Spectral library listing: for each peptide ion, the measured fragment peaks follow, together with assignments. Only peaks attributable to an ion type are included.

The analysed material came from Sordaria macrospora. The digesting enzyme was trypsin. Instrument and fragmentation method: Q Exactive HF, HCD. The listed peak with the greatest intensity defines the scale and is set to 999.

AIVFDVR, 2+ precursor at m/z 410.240
- '72.082' '261' imm V
- '86.097' '999' imm L/I
- '120.081' '89' imm F
- '157.134' '741' a2
- '158.092' '20' y1-NH3
- '175.120' '192' y1
- '185.129' '225' b2
- '257.159' '27' y2-NH3
- '274.188' '861' y2
- '389.214' '62' y3
- '536.285' '138' y4
- '635.354' '196' y5
Match probability: 0.99

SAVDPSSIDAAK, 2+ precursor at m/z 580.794
- '84.081' '43' imm K-NH3
- '86.098' '42' imm L/I
- '129.103' '60' y1-H2O
- '131.082' '776' a2
- '147.113' '69' y1
- '159.077' '853' b2
- '185.092' '57' PS internal
- '187.108' '58' VD-CO internal
- '215.103' '208' VD internal
- '258.146' '129' b3
- '286.141' '38' AVD internal
- '289.188' '120' y3
- '373.172' '52' b4
- '385.207' '31' PSSI internal
- '404.214' '150' y4
- '500.236' '142' PSSID internal
- '517.296' '42' y5
- '604.331' '152' y6
- '691.366' '199' y7
- '770.409' '38' y8-H2O
- '788.416' '999' y8
- '903.440' '320' y9
Match probability: 0.99

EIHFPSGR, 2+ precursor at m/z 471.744
- '70.066' '62' imm P
- '86.097' '204' imm L/I
- '110.072' '658' imm H
- '175.119' '72' y1
- '215.139' '256' a2
- '251.151' '20' IH internal
- '257.140' '208' HF-CO internal
- '285.136' '231' HF internal
- '319.172' '24' y3
- '350.680' '67' y6++
- '362.183' '274' b3-H2O
- '380.193' '252' b3
- '398.218' '21' y4-H2O
- '399.199' '98' y4-NH3
- '416.226' '999' y4
- '563.295' '471' y5
- '700.349' '119' y6
Match probability: 0.99

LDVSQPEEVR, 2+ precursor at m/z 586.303
- '84.045' '70' imm E-H2O
- '86.097' '336' imm L/I
- '101.072' '87' imm Q
- '175.120' '147' y1
- '187.109' '144' VS internal
- '198.087' '36' SQ-H2O internal
- '201.124' '221' a2
- '216.098' '82' SQ internal
- '229.119' '451' b2
- '274.187' '177' y2
- '328.187' '85' b3
- '397.208' '37' b4-H2O
- '403.232' '81' y3
- '415.219' '30' b4
- '612.294' '32' y5-NH3
- '629.327' '999' y5
- '740.353' '86' y6-NH3
- '757.384' '126' y6
- '844.417' '495' y7
- '943.488' '140' y8
- '1058.506' '62' y9
Match probability: 0.99